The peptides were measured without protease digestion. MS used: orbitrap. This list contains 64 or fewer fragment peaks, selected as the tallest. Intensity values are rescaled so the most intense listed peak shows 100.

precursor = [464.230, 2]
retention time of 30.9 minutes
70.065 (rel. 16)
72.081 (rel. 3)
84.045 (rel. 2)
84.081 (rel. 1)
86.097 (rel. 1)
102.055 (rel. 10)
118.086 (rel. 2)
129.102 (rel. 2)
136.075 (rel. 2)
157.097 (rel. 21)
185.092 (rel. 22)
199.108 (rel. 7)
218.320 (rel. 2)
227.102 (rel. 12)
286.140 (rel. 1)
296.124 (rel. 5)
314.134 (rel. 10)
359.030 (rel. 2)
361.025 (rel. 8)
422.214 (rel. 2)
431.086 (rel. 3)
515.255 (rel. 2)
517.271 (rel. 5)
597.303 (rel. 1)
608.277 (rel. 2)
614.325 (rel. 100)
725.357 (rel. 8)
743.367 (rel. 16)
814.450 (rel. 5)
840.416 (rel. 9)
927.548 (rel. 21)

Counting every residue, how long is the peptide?
The peptide has 9 residues.

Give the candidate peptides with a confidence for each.
#1 SPEPGREGV, probable, 95%

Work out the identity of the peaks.
70.065 imm. P
72.081 imm. V
84.045 imm. E-H2O
102.055 imm. E
118.086 y1
157.097 a2
185.092 b2
199.108 internal-PE-CO
227.102 internal-PE
286.140 a3
296.124 b3-H2O
314.134 b3
517.271 y5
597.303 y6-NH3
614.325 y6
725.357 y7-H2O
743.367 y7
840.416 y8

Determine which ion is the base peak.
The ion y6 gives the peak at m/z 614.325; it corresponds to the last 6 residues (PGREGV), charge 1+.

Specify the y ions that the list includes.
y1, y5, y6, y7 and y8.

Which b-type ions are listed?
b2 and b3.